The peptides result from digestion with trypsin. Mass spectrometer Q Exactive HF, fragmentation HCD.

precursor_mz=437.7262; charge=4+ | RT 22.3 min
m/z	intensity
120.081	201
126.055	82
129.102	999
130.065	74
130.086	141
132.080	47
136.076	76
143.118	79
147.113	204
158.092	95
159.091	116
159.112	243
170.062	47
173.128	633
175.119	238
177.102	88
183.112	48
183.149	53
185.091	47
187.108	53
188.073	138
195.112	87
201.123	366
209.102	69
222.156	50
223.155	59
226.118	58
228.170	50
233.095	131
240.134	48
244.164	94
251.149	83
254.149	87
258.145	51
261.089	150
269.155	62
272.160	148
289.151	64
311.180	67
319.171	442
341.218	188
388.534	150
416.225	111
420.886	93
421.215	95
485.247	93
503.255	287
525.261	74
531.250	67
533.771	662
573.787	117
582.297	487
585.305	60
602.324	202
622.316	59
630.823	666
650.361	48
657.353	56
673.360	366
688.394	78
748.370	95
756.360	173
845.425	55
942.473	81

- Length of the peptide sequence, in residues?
  It contains 16 residues.

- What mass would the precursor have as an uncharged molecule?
  Evaluating 4 × (m/z − 1.00728) gives 1746.876 Da.

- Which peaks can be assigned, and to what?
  [(175.119, "y1+"), (319.171, "y3+"), (531.250, "y5+"), (756.360, "y7+"), (485.247, "y9++"), (533.771, "y10++"), (582.297, "y11++"), (388.534, "y11+++"), (630.823, "y12++"), (420.886, "y12+++"), (261.089, "b2+"), (585.305, "b5+"), (525.261, "b15+++"), (158.092, "y1-NH3+"), (573.787, "y11-NH3++"), (622.316, "y12-NH3++"), (233.095, "a2+"), (311.180, "int. PGR")]

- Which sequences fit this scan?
  MEVKPPPGRPQPDSGR
ID confidence: confident, 99%

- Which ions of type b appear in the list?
  b2, b5 and b15.

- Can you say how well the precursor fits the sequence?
  Theoretical m/z 437.7282; mass error -4.5 ppm.

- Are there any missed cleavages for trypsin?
  Zero missed sites.